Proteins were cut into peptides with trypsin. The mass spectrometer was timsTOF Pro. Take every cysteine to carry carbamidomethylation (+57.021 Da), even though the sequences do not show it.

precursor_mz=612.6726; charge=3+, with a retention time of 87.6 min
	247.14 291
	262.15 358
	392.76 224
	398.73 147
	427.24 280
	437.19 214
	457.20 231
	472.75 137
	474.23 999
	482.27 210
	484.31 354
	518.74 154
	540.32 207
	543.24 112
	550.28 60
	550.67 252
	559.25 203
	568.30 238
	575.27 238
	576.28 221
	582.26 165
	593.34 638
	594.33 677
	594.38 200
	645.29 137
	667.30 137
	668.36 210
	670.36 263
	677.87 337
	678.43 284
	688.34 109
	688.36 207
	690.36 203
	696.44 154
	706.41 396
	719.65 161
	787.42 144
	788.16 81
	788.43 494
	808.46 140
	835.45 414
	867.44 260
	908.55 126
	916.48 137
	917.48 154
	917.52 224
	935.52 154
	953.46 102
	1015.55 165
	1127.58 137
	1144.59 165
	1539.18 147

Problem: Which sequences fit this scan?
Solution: TLPVAPLDIEVLTPDSR (99%)

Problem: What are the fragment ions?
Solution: 262.15 = y2, 474.23 = y4, 575.27 = y5, 688.36 = y6, 787.42 = y7, 916.48 = y8, 1144.59 = y10, 677.87 = y12²⁺, 457.20 = y4-NH3, 670.36 = y6-H2O, 593.34 = int(PVAPLD), 917.48 = y8+i

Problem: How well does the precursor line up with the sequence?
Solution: The mass error is -4.4 ppm, as the calculated m/z is 612.6753.

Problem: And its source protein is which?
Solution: Angiotensinogen (agt, A0A8D0DFR4, Sander lucioperca), residues 53 to 69.